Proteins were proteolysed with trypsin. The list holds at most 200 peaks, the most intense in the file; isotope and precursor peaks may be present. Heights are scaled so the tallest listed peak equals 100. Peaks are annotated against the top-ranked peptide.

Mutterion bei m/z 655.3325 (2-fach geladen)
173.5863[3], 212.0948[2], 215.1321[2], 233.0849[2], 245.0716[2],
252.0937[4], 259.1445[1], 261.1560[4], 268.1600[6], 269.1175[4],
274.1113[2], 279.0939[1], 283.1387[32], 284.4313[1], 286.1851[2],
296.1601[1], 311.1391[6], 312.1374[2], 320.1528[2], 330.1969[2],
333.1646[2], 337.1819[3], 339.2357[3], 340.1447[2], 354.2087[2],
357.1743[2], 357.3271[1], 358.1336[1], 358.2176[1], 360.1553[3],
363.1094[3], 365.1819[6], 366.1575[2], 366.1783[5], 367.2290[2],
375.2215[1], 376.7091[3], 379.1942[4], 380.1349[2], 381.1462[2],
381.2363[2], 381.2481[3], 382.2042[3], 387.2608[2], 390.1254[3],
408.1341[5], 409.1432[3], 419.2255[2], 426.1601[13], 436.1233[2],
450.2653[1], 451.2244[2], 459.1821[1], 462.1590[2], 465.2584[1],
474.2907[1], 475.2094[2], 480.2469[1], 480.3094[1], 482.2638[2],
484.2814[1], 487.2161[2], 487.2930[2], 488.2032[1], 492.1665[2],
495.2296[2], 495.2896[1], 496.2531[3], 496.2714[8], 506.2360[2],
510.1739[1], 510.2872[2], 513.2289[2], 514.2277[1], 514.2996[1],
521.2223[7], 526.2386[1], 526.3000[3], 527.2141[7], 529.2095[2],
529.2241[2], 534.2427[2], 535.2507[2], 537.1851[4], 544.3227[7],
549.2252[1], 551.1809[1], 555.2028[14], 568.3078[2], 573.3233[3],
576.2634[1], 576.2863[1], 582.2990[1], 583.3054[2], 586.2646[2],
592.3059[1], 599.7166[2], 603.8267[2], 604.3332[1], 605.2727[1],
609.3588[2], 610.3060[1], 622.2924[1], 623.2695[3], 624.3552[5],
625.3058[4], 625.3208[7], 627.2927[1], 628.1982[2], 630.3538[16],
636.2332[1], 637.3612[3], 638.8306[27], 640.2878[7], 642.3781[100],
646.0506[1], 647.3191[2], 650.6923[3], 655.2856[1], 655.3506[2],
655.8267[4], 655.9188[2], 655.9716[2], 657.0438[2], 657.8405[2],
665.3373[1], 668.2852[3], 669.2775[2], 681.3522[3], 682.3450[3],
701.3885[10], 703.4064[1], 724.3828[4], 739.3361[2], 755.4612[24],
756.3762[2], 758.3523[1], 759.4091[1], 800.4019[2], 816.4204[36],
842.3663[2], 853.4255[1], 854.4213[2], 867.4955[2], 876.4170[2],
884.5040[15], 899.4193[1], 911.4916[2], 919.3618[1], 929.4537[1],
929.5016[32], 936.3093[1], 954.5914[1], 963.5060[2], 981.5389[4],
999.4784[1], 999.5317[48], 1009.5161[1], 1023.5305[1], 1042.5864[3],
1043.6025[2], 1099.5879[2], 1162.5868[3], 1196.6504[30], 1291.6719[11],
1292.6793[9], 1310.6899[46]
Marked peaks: 375.2215 [y3 +VEK], 474.2907 [y4 +V], 642.3781 [y6 +PA], 755.4612 [y7 +L], 884.5040 [y8 +E], 999.5317 [y9 +D], 1162.5868 [y10 +Y], 311.1391 [b2 +FY], 426.1601 [b3 +D], 555.2028 [b4 +E], 668.2852 [b5 +L], 624.3552 [y6-H2O], 981.5389 [y9-H2O], 537.1851 [b4-H2O], 283.1387 [a2], 527.2141 [a4], 367.2290 [int(PAVV)], 381.2481 [int(LPAV)], 390.1254 [int(YDE-H2O)], 408.1341 [int(YDE)], 496.2714 [int(PAVVE)], 521.2223 [int(YDEL)]
Assignment: FYDELPAVVEK - high
PTMs: none; Formula: C62H92N12O19; Calculated monoisotopic mass: 1308.6602 Da; Mass error: -7.4 ppm; Bonds covered: 7 of 10; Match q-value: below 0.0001; Order not fixed by the main ion series: P6-A7, V9-K11
Probably mixed in: NPGLIDAGADLVR (2+), giving 382.2042 [b4], 495.2896 [b5], 630.3538 [y6], 681.3522 [b7], 701.3885 [y7], 816.4204 [y8], 929.5016 [y9], 1042.5864 [y10], 1196.6504 [y12]